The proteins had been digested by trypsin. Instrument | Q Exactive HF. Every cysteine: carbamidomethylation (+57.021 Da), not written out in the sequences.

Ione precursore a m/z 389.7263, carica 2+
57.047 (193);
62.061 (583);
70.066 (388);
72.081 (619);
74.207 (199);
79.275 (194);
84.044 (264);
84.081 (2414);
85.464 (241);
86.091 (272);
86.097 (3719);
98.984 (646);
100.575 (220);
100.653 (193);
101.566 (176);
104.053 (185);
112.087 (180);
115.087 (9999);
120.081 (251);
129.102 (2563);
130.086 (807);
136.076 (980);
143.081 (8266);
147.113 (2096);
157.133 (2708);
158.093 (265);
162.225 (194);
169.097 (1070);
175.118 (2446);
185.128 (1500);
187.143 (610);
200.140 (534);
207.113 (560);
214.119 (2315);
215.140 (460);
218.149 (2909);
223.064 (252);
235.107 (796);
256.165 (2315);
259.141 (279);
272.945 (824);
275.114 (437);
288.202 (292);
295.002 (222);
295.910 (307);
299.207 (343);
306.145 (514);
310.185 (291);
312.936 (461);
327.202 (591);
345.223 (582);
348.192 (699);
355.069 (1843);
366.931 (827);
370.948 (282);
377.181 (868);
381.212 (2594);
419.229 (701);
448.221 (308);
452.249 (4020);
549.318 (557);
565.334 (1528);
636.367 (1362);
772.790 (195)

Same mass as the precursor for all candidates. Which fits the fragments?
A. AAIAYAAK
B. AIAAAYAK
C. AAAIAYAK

Answer: C

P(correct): 0.99
Ions assigned: [(84.081, "K-NH3 immonium"), (86.097, "L/I immonium"), (115.087, "a2"), (129.102, "y1-H2O"), (130.086, "y1-NH3"), (136.076, "Y immonium"), (143.081, "b2"), (147.113, "y1"), (157.133, "AI-CO internal"), (185.128, "AI internal"), (200.140, "y2-H2O"), (207.113, "AY-CO internal"), (214.119, "b3"), (218.149, "y2"), (235.107, "AY internal"), (256.165, "AAI internal"), (299.207, "a4"), (306.145, "AYA internal"), (327.202, "b4"), (348.192, "IAY internal"), (381.212, "y3"), (419.229, "AIAY internal"), (452.249, "y4"), (565.334, "y5"), (636.367, "y6")]